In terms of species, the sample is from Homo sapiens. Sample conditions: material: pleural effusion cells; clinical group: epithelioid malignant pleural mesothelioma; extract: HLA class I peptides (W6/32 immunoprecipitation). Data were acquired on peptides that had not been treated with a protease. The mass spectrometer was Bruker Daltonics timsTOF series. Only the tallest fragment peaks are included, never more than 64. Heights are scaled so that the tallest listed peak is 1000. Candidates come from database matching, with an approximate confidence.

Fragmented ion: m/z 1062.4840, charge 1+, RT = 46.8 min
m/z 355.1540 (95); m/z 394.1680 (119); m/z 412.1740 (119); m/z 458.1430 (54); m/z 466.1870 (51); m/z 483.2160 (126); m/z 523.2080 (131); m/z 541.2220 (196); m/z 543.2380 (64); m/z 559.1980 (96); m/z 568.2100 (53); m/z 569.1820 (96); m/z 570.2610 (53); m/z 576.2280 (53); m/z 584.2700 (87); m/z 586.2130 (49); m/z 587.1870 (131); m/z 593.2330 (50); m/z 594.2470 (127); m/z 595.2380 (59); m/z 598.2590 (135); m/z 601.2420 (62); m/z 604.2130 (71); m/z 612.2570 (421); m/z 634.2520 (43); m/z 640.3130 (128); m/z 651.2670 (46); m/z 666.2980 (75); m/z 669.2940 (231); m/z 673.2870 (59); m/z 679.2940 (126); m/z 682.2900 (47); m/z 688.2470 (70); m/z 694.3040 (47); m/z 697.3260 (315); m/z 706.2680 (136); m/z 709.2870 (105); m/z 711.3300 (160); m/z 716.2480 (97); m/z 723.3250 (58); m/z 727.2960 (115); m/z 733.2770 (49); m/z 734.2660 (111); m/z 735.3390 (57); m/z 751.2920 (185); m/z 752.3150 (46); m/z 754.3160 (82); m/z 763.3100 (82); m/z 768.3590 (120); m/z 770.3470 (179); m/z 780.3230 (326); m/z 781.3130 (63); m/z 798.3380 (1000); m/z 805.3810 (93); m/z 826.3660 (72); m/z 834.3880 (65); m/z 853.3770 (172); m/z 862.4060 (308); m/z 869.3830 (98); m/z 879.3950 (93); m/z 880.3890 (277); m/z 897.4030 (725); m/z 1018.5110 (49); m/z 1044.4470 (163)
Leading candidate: AEGPQEWVF
ID confidence: 99%
Formula: C50H67N11O15 | Monoisotopic mass: 1061.4818 Da | Cleavages seen: 6 of 8 | Protein's organism: Homo sapiens
Peak labels: internal-PQE = 355.1540 | internal-EGPQ = 412.1740 | b5-NH3+ = 466.1870 | b5+ = 483.2160 | a6+ = 584.2700 | b6-H2O+ = 594.2470 | b6+ = 612.2570 | internal-PQEWV = 640.3130 | a7+ = 770.3470 | b7-H2O+ = 780.3230 | b7-NH3+ = 781.3130 | b7+ = 798.3380 | y6+ = 805.3810 | y7+ = 862.4060 | b8-H2O+ = 879.3950 | b8+ = 897.4030